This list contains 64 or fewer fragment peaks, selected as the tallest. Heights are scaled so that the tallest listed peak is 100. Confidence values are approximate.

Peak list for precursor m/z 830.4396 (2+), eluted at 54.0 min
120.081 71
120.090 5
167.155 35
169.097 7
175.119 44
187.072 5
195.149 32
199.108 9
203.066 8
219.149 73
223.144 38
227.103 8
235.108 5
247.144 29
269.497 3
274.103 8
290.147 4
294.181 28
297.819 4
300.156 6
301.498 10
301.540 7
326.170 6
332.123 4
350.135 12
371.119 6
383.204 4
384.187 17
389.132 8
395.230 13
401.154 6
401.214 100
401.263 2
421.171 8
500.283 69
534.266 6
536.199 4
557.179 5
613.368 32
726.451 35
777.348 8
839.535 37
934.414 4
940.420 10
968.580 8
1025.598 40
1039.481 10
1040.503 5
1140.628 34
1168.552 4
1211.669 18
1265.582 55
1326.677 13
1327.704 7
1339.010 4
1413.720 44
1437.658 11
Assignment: VFSDADGELLIVPER
Confidence: 90%
Modifications: none
Elemental formula: C74H118N18O25
Calculated mass: 1658.8516 Da
Precursor error: +7.9 ppm
Backbone bonds with an ion: 11 of 14
Protein: Homogentisate 1,2-dioxygenase (hmgA, A0ABY6I5Z8)
Position in protein: 155-169
Protein's organism: Streptomyces peucetius
Neutral mass: 1658.865 Da
Stretches of unproven order: V1-F2, S3-D4, P13-E14
Peak identities:
120.081  F immonium
175.119  y1
187.072  internal DA
199.108  internal PE-CO
203.066  internal SD
219.149  a2
227.103  internal PE
235.108  internal FS
247.144  b2
274.103  internal SDA
300.156  internal GEL
326.170  internal VPE
332.123  internal FSD-H2O
350.135  internal FSD
383.204  y3-H2O
384.187  y3-NH3
389.132  internal SDAD
401.214  y3
421.171  internal FSDA
500.283  y4
613.368  y5
726.451  y6
839.535  y7
934.414  b9
968.580  y8
1025.598  y9
1140.628  y10
1211.669  y11
1413.720  y13

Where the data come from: The origin of the sample is Streptomyces peucetius subsp. caesius. Peptides were produced with trypsin as the protease. Instrument: Q Exactive HF, HCD.